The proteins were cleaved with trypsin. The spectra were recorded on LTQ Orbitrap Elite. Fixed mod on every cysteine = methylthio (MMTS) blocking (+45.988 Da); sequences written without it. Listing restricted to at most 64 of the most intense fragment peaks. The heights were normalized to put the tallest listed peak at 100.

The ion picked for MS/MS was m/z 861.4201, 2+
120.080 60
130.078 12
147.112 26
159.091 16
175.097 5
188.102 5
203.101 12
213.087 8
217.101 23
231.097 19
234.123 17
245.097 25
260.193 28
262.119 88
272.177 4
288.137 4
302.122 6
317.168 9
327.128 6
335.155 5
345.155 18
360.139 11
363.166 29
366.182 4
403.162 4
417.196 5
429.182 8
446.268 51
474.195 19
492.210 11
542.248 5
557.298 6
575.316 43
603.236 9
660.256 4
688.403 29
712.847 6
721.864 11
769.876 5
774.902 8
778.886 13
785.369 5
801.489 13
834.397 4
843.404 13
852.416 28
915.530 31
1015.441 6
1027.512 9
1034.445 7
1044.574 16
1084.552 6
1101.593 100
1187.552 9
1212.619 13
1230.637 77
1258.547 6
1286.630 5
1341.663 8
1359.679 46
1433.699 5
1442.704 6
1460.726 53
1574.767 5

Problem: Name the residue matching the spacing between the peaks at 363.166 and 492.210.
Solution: The interval measures 129.044 and matches glutamate (E), residue mass 129.043.

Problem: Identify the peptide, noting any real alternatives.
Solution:
* FNTEEGENLLEWIK, confident

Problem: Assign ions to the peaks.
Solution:
imm. F: 120.080
y1: 147.112
imm. W: 159.091
int(TE-CO): 203.101
int(TE-H2O): 213.087
int(TE): 231.097
a2: 234.123
b2: 262.119
b3-H2O: 345.155
int(TEE): 360.139
b3: 363.166
b4-H2O: 474.195
b4: 492.210
y4: 575.316
b5-H2O: 603.236
b6-H2O: 660.256
y5: 688.403
y12-H2O++: 721.864
y13-H2O++: 778.886
y6: 801.489
precursor-H2O++: 852.416
y7: 915.530
b9: 1034.445
y8: 1044.574
y9: 1101.593
y10-H2O: 1212.619
y10: 1230.637
b11-H2O: 1258.547
y11-H2O: 1341.663
y11: 1359.679
y12-H2O: 1442.704
y12: 1460.726
y13: 1574.767

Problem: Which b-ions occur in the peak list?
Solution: b2, b3, b4 and b9.

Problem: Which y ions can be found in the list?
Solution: y1, y4, y5, y6, y7, y8, y9, y10, y11, y12 and y13.

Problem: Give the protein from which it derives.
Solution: Calponin-homology (CH) domain-containing protein (HPBE_LOCUS354, A0A183F2J2), residues 25 to 38.

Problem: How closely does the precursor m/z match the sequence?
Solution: Calculated m/z: 861.4227; error: -3.0 ppm.